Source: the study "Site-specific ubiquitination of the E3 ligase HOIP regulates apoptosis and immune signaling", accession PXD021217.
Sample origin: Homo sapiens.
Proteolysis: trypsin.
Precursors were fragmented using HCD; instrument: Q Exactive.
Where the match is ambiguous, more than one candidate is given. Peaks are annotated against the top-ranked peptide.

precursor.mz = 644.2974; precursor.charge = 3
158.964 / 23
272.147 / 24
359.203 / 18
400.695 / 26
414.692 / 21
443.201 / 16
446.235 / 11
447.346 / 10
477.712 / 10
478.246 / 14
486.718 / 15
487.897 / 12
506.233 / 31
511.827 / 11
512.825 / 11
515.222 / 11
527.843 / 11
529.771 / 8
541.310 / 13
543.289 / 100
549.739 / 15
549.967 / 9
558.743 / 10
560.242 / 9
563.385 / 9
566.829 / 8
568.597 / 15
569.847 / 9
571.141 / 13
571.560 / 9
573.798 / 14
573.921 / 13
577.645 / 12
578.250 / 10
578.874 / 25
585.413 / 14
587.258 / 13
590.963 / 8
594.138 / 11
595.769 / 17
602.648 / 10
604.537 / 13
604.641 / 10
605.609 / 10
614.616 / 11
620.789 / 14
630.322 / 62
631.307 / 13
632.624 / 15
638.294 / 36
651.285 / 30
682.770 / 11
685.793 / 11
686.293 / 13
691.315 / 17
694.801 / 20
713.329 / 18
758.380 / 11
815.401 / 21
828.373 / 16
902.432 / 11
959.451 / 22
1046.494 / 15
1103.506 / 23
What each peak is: y3 +PSR = 359.203, y4 +S = 446.235, y5 +P = 543.289, y5²⁺ = 272.147, y6 +S = 630.322, y7 +Q = 758.380, y8 +G = 815.401, y9 +S = 902.432, y10 +G = 959.451, y11 +S = 1046.494, y12 +G = 1103.506, y13²⁺ +H = 620.789, y15²⁺ +GQ = 713.329, b5 = 506.233, b7 +GQ = 691.315, b8 +H = 828.373, b8²⁺ = 414.692, b9²⁺ +G = 443.201, b10²⁺ +S = 486.718, b11²⁺ +G = 515.222, b12²⁺ +S = 558.743, b13²⁺ +G = 587.258, b14²⁺ +Q = 651.285, b15²⁺ +S = 694.801, b10-H2O²⁺ = 477.712, b12-H2O²⁺ = 549.739, b13-H2O²⁺ = 578.250, b15-H2O²⁺ = 685.793, b15-NH3²⁺ = 686.293, parent-H2O³⁺ = 638.294
Interpretation: [Gln->pyro-Glu]-QSLGHGQHGSGSGQSPSPSR 0.99
PTMs: cyclisation to pyroglutamate on the N-terminus | Elemental formula: C77H119N29O30 | Share of listed intensity explained: 60% | Backbone bonds with an ion: 12 of 19